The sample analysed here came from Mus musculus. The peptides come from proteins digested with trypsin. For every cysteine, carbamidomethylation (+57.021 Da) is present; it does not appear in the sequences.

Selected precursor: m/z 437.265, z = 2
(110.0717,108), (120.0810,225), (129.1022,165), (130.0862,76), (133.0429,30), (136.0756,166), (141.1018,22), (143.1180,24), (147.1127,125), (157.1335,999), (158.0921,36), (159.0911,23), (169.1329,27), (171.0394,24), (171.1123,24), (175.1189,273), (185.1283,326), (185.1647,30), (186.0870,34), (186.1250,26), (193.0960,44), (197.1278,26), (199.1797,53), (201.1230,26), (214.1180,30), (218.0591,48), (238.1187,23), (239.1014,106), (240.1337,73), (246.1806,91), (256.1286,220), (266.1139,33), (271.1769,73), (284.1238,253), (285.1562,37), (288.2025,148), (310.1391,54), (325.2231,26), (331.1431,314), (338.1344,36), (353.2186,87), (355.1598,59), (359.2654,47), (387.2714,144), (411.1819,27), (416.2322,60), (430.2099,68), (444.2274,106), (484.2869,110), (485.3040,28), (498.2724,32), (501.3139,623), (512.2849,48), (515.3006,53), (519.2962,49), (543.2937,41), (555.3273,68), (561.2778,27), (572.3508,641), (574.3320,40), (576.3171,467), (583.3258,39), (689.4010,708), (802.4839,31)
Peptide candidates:
1) ALLGCLVK	99%
Molecular formula: C39H72N10O10S
Theoretical neutral mass: 872.5154 Da
Cleavages seen: 7 of 7
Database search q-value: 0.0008
Protein's organism: Mus musculus
Precursor neutral mass: 872.515 Da
Peaks accounted for:
  129.1022 y1-18
  130.0862 y1-17
  133.0429 imm(C(cam))
  147.1127 y1
  157.1335 a2
  185.1283 b2
  246.1806 y2
  331.1431 int. LGC
  359.2654 y3
  430.2099 int. GCLV
  444.2274 int. LLGC
  519.2962 y4
  576.3171 y5
  689.4010 y6
  802.4839 y7